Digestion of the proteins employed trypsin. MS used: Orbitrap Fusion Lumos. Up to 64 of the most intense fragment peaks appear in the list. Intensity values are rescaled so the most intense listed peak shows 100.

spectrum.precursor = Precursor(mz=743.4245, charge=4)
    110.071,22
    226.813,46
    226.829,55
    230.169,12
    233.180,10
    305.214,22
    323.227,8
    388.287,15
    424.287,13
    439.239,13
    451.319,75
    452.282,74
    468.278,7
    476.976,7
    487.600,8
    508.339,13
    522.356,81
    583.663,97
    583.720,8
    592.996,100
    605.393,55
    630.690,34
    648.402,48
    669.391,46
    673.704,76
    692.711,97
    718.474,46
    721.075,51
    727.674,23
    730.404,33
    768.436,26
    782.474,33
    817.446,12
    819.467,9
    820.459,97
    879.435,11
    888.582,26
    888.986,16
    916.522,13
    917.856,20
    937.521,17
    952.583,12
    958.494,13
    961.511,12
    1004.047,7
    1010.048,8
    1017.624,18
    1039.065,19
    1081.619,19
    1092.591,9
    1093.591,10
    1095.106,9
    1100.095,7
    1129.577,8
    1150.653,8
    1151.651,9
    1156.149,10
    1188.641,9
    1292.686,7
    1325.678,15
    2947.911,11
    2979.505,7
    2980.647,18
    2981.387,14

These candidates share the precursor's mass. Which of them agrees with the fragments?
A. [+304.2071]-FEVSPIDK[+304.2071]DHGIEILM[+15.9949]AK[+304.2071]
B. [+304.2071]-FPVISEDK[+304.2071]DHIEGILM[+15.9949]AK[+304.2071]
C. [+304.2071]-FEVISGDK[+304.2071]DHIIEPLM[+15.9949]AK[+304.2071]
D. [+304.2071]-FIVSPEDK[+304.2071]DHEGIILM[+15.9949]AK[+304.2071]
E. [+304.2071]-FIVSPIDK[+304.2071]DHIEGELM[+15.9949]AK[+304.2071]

B - [+304.2071]-FPVISEDK[+304.2071]DHIEGILM[+15.9949]AK[+304.2071]. Per candidate, the matched b and y ions number 13 for A, 19 for B, 9 for C, 13 for D and 8 for E.

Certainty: 0.99
Peak identities: immonium H = 110.071, intact tag = 305.214, a1 = 424.287, y1 = 451.319, b1 = 452.282, y6-NH3++ = 468.278, y2 = 522.356, b10+++ = 592.996, y3-CH4SO = 605.393, b11+++ = 630.690, b3 = 648.402, y3 = 669.391, b12+++ = 673.704, b13+++ = 692.711, y4-CH4SO = 718.474, b14+++ = 730.404, y4 = 782.474, b9++ = 820.459, y6-CH4SO = 888.582, b10++ = 888.986, y6 = 952.583, b12++ = 1010.048, y7-CH4SO = 1017.624, y7 = 1081.619, b7 = 1092.591, b7 M+1 = 1093.591, b14++ = 1095.106, b15++ = 1151.651